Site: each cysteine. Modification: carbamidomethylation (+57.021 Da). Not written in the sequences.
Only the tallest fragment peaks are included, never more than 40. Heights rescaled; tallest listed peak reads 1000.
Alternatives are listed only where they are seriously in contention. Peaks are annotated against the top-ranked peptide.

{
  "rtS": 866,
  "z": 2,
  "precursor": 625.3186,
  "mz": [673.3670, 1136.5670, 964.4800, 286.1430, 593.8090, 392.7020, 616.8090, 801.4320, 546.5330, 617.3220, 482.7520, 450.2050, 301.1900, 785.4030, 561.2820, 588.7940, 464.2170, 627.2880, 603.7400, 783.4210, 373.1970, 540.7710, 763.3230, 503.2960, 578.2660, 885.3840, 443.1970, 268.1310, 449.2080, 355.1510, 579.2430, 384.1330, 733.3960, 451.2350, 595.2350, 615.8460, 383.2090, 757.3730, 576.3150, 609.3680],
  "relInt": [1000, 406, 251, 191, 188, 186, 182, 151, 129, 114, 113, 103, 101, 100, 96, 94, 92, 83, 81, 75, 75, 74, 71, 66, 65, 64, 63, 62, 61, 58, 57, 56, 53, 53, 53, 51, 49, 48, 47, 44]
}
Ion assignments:
301.19	y3
576.32	y5
673.37	y6
801.43	y7
964.48	y8
482.75	y8++
1136.57	y10
286.14	b3
449.21	b4
392.70	y7-NH3++
268.13	b3-H2O
616.81	precursor-NH3++
464.22	int TAYQ
Best hit: [Acetyl]-ATAYQPM[Oxidation]KPGK (0.99)
Modifications: acetylation on the N-terminus and oxidation on M7 | Molecular formula: C55H88N14O17S | Monoisotopic mass: 1248.6173 Da | Error: +4.3 ppm | Share of listed intensity explained: 58% | Backbone bonds with an ion: 6 of 10 | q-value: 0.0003 | Observed mass: 1248.623 Da

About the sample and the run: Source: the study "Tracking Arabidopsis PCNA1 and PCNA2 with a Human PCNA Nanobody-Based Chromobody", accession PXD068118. The material is from Arabidopsis thaliana. Sample conditions: material: flower buds; treatment: pull-down with RFP-Trap; extract: formaldehyde cross-linked RFP-Trap immunoprecipitate. Cleaved with trypsin. The instrument in this experiment was timsTOF Pro 2.